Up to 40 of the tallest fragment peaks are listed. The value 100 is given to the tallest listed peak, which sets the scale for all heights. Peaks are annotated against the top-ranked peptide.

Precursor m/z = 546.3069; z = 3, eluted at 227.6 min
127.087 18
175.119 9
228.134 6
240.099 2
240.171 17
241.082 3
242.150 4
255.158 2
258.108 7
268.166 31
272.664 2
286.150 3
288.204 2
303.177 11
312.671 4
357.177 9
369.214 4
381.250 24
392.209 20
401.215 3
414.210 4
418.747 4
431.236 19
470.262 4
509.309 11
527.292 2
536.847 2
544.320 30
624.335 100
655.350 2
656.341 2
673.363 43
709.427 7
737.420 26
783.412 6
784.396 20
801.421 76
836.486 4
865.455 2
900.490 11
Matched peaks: 175.119 y1 +R | 303.177 y2 +Q | 431.236 y3 +Q | 544.320 y4 +L | 272.664 y4^2 | 673.363 y5 +E | 801.421 y6 +Q | 401.215 y6^2 | 900.490 y7 +V | 268.166 b2 +[+57.0215]-PL | 381.250 b3 +L | 509.309 b4 +Q | 624.335 b5 +D | 737.420 b6 +L | 836.486 b7 +V | 286.150 y2-NH3 | 414.210 y3-NH3 | 527.292 y4-NH3 | 655.350 y5-H2O | 656.341 y5-NH3 | 783.412 y6-H2O | 784.396 y6-NH3 | 392.209 y6-H2O^2 | 127.087 a1 | 240.171 a2 | 709.427 a6 | 228.134 int(VQ) | 240.099 int(QE-H2O) | 242.150 int(LQ) | 258.108 int(QE) | 357.177 int(LQD) | 470.262 int(LLQD)
Possible sequences: {"[+57.0215]-PLLQDLVQELQQR": "70%"}
Observed mass: 1635.899 Da

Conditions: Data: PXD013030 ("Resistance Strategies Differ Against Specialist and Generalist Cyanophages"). Recorded for this sample: organism: Synechococcus; treatment: cyanophage infection. The digesting enzyme was trypsin. Which instrument and fragmentation? Q Exactive and HCD.